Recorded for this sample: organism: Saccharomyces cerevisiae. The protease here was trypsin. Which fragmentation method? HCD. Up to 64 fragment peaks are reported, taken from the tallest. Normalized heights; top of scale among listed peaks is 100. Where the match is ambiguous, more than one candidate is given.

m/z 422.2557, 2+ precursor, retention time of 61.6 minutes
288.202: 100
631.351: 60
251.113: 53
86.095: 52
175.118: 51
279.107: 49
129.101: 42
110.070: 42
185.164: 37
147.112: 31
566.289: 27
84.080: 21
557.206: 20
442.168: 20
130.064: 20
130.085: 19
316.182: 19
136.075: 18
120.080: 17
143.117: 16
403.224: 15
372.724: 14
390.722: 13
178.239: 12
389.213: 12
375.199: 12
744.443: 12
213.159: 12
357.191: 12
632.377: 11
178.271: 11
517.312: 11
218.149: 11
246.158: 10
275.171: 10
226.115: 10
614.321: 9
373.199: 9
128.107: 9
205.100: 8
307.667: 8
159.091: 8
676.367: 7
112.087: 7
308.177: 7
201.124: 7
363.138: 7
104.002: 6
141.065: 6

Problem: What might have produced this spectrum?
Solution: {"VLNKNQK": "99%"}

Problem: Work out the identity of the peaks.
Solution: 84.080 K-NH3 immonium, 86.095 L/I immonium, 129.101 y1-H2O, 130.085 y1-NH3, 147.112 y1, 185.164 a2, 213.159 b2, 275.171 y2, 307.667 y5-NH3++, 316.182 y5++, 357.191 internal-NKN, 372.724 y6++, 389.213 y3, 517.312 y4, 614.321 y5-NH3, 631.351 y5, 744.443 y6